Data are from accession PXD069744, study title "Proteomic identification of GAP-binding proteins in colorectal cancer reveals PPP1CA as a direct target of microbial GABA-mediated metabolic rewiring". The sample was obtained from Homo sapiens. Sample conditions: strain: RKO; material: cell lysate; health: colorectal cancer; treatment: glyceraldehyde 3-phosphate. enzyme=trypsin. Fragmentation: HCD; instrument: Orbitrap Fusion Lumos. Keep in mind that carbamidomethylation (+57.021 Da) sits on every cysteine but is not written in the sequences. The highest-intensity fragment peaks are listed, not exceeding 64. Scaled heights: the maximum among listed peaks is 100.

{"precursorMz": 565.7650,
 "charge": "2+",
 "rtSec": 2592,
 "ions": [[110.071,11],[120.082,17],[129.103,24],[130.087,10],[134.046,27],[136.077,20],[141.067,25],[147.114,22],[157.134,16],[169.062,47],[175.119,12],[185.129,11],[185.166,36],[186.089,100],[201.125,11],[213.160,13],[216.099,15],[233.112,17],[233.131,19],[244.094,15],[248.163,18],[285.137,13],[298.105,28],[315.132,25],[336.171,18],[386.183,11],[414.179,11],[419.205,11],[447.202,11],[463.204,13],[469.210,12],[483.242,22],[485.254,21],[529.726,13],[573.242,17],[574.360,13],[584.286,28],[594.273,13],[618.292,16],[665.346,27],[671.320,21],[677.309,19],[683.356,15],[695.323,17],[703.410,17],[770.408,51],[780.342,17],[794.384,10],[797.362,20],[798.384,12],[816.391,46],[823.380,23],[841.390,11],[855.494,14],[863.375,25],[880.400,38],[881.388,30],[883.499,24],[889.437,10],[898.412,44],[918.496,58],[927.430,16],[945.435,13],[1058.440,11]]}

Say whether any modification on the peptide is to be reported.
Nope.

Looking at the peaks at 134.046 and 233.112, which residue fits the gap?
The residue matching the gap of 99.066 is valine (V), residue mass 99.068.

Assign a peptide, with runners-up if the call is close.
ANEPTHFTVD
ID confidence: very strong

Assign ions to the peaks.
- 134.046: y1
- 233.112: y2
- 618.292: y5
- 816.391: y7
- 945.435: y8
- 186.089: b2
- 315.132: b3
- 797.362: b7
- 898.412: b8
- 798.384: y7-H2O
- 927.430: y8-H2O
- 169.062: b2-NH3
- 298.105: b3-NH3
- 780.342: b7-NH3
- 880.400: b8-H2O
- 881.388: b8-NH3
- 336.171: int PTH
- 386.183: int THF
- 485.254: int HFTV
- 584.286: int PTHFT
- 683.356: int PTHFTV
- 110.071: imm H
- 120.082: imm F

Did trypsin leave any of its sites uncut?
No site was missed.